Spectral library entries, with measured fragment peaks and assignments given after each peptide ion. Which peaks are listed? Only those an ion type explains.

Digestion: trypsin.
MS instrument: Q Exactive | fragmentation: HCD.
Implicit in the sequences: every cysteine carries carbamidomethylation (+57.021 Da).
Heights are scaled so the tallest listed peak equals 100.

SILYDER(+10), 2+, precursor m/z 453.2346
102.056;11 [E immonium],
136.076;56 [Y immonium],
173.129;100 [a2],
183.113;5 [b2-H2O],
185.128;36 [y1],
201.124;35 [b2],
314.170;39 [y2],
429.199;2 [y3],
592.259;10 [y4],
705.347;32 [y5]
Match confidence: confident

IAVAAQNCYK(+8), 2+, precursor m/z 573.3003
101.072;36 [Q immonium],
136.076;28 [Y immonium],
157.134;55 [a2],
185.129;100 [b2],
242.151;25 [internal-AVA],
284.198;20 [b3],
478.222;15 [y3],
592.266;22 [y4],
703.293;10 [y5-NH3],
720.320;10 [y5],
791.362;30 [y6],
862.397;40 [y7],
961.469;19 [y8],
1032.503;9 [y9]
Match confidence: confident